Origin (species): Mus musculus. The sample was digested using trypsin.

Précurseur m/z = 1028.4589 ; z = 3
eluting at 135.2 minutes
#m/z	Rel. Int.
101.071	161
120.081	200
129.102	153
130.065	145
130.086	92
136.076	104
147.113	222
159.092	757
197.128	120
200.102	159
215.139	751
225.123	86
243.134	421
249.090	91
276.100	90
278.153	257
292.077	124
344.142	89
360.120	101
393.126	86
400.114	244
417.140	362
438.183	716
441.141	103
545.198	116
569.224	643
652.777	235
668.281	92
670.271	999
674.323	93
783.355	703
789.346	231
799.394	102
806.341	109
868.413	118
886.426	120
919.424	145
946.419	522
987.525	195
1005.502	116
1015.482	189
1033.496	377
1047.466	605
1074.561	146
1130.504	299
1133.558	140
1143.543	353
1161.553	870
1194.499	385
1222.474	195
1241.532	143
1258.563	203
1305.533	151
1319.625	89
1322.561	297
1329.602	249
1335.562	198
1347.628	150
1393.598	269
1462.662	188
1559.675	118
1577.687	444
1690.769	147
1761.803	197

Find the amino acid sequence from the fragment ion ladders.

At charge 3+, a precursor m/z of 1028.4589 gives a neutral mass of 3082.355 Da.

y ladder from the C-terminus, baseline water + proton = 19.018:
y1 147.113: +128.095 = K
y2 278.153: +131.040 = M
y3 438.183: +160.030 = C(+57.02)
y4 569.224: +131.041 = M
y5 670.271: +101.047 = T
y6 783.355: +113.084 = L/I
y7 946.419: +163.064 = Y
y8 1047.466: +101.047 = T
y9 1194.499: +147.033 = M(+15.99)
y10 1322.561: +128.062 = Q
y11 1393.598: +71.037 = A
From: last y ion; to: whole peptide (MH+); difference: 1689.76 = an unassigned stretch

b-ion series, N-terminus onward, starting at 1.007 (a proton):
b2 243.134: +242.127 = a gap that fits E + L/I, or K + N (order open)
b 799.394: +556.260 = an unassigned stretch
b 886.426: +87.032 = S
b 1033.496: +147.070 = F
b 1161.553: +128.057 = Q
b 1347.628: +186.075 = W
b 1462.662: +115.034 = D
b 1577.687: +115.025 = D
b 1690.769: +113.082 = L/I
b 1761.803: +71.034 = A

Together the steps give [242.127 Da][556.260 Da]SFQWDDLAQM(ox)TYLTMC(cam)MK, with each open stretch written as its mass. Any L could be I.

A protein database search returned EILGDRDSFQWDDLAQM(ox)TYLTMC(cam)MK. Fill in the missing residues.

The gap of 242.127 is EI, calculated 242.127.
The gap of 556.260 is LGDRD, calculated 556.261.
Peptide mass: 3082.354 Da (calculated).

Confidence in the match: firm
Fragment ions:
| m/z | ion |
|---|---|
| 101.071 | immonium Q |
| 120.081 | immonium F |
| 129.102 | y1-H2O |
| 130.086 | y1-NH3 |
| 136.076 | immonium Y |
| 147.113 | y1 |
| 159.092 | immonium W |
| 200.102 | internal-AQ |
| 215.139 | a2 |
| 225.123 | b2-H2O |
| 243.134 | b2 |
| 249.090 | internal-M(ox)T |
| 276.100 | internal-QM(ox) |
| 278.153 | y2 |
| 292.077 | internal-MC(cam) |
| 344.142 | internal-DDL |
| 393.126 | internal-TMC(cam) |
| 417.140 | internal-WDD |
| 438.183 | y3 |
| 545.198 | internal-QWDD |
| 569.224 | y4 |
| 652.777 | y10-H2O 2+ |
| 670.271 | y5 |
| 674.323 | b11 2+ |
| 783.355 | y6 |
| 789.346 | b13 2+ |
| 799.394 | b7 |
| 868.413 | b8-H2O |
| 886.426 | b8 |
| 946.419 | y7 |
| 1005.502 | a9 |
| 1015.482 | b9-H2O |
| 1033.496 | b9 |
| 1047.466 | y8 |
| 1130.504 | y9-CH4SO |
| 1133.558 | a10 |
| 1143.543 | b10-H2O |
| 1161.553 | b10 |
| 1194.499 | y9 |
| 1258.563 | y10-CH4SO |
| 1305.533 | y10-NH3 |
| 1322.561 | y10 |
| 1329.602 | y11-CH4SO |
| 1347.628 | b11 |
| 1393.598 | y11 |
| 1462.662 | b12 |
| 1559.675 | b13-H2O |
| 1577.687 | b13 |
| 1690.769 | b14 |
| 1761.803 | b15 |